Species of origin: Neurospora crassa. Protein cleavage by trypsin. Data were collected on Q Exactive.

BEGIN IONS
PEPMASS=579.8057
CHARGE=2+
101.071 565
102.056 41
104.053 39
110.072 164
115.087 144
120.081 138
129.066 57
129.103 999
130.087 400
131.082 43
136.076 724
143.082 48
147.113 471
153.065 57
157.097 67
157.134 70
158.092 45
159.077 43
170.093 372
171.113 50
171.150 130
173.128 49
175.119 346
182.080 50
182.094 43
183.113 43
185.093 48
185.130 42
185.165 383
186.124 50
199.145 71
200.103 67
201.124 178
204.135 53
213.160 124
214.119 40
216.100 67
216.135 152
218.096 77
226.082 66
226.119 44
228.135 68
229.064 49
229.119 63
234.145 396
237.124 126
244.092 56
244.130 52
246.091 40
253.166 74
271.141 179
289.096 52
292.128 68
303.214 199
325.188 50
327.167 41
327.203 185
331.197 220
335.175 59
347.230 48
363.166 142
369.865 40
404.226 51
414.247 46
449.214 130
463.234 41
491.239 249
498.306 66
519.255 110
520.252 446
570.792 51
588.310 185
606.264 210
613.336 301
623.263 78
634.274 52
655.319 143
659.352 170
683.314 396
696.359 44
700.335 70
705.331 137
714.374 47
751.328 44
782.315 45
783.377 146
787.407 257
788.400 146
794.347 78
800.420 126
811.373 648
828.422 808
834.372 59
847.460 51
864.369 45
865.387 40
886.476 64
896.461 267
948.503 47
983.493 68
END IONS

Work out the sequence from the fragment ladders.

Precursor record: m/z 579.8057 | charge 2+ | neutral mass 1157.597 Da.

y fragments, read from the C-terminus, starting with one water and one proton (19.018):
y1 147.113: +128.095 = K
y2 234.145: +87.032 = S
y3 331.197: +97.052 = P
Step from the final y ion to the whole peptide (MH+): 827.41 = an unassigned stretch

Start at 1.007 (a proton) and follow the b series from the N-terminus:
b? 498.306: +497.299 = an unassigned stretch
b? 613.336: +115.030 = D
b? 714.374: +101.038 = T
b? 828.422: +114.048 = N
What is left from the last b ion to MH+ less water: 312.17 = an unassigned stretch

Partial sequence: (497.299 Da)DTNPSK.

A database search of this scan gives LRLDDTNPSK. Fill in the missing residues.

LRLD weighs 497.296, for the gap of 497.299.
The whole peptide comes to 1157.604 Da, against 1157.597 measured.

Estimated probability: 0.90
Peak assignments: y1-H2O at 129.103, b7 at 828.422, y1 at 147.113, y1-NH3 at 130.087, y2 at 234.145, b5 at 613.336, y3 at 331.197, y2-H2O at 216.135, b2-NH3 at 253.166, b4 at 498.306, b6 at 714.374, b6-H2O at 696.359, b8++ at 463.234